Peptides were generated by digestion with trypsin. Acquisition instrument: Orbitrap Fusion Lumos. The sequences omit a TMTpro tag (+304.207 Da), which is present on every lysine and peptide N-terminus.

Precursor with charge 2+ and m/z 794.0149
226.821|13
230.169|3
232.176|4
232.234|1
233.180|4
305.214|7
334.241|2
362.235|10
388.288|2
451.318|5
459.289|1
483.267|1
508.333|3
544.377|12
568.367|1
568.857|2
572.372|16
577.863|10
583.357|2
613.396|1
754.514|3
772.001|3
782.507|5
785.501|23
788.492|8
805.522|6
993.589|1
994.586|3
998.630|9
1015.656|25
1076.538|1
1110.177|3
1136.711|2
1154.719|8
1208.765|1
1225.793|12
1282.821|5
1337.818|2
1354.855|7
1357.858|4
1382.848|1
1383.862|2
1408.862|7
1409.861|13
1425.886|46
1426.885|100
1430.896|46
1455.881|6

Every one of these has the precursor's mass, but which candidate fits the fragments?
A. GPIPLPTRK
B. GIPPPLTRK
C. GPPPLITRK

(A)

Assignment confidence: secure, 98%
Peak identities: 451.318 (y1), 805.522 (y4), 1015.656 (y6), 508.333 (y6(2+)), 1225.793 (y8), 613.396 (y8(2+)), 362.235 (b1), 459.289 (b2), 572.372 (b3), 782.507 (b5), 1136.711 (b8), 568.857 (b8(2+)), 788.492 (y4-NH3), 998.630 (y6-NH3), 1208.765 (y8-NH3), 334.241 (a1), 544.377 (a3), 754.514 (a5), 785.501 (precursor-NH3(2+)), 305.214 (intact tag)